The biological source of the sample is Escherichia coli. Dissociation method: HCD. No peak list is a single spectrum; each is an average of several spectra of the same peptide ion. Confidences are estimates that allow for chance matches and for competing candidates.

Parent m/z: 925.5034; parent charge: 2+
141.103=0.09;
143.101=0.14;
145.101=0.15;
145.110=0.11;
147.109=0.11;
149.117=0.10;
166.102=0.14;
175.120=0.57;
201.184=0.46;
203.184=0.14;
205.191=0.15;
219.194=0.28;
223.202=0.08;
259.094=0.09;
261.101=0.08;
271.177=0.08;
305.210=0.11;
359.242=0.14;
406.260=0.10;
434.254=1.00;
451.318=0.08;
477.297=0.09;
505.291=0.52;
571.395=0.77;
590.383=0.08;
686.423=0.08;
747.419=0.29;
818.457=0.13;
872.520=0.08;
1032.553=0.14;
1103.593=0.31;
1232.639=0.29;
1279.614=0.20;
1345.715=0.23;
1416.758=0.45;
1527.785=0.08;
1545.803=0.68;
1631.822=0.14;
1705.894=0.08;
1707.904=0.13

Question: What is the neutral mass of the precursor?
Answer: (m/z − 1.00728) × 2 = 1848.992 Da.

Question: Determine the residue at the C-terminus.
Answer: Arginine, R.

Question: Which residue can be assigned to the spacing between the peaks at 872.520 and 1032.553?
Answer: It works out to 160.033, which fits cysteine (C) with carbamidomethylation (residue mass 160.031).

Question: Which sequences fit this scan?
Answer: (itraq8)-EALEAC(cam)SVDLVALR
Est. probability: 0.99
Alternative assignments: n/a

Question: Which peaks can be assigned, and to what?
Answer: 175.120 [y1]; 271.177 [y2-NH3]; 305.210 [intact tag]; 359.242 [y3]; 406.260 [a1]; 434.254 [b1]; 477.297 [a2]; 505.291 [b2]; 571.395 [y5]; 590.383 [a3]; 686.423 [y6]; 747.419 [b4]; 818.457 [b5]; 872.520 [y8]; 1032.553 [y9]; 1103.593 [y10]; 1232.639 [y11]; 1279.614 [b9]; 1345.715 [y12]; 1416.758 [y13]

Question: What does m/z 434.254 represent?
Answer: m/z 434.254 is b1: the first residue (E), charge 1+.

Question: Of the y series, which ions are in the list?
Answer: y1, y3, y5, y6, y8, y9, y10, y11, y12 and y13.

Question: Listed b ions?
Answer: b1, b2, b4, b5 and b9.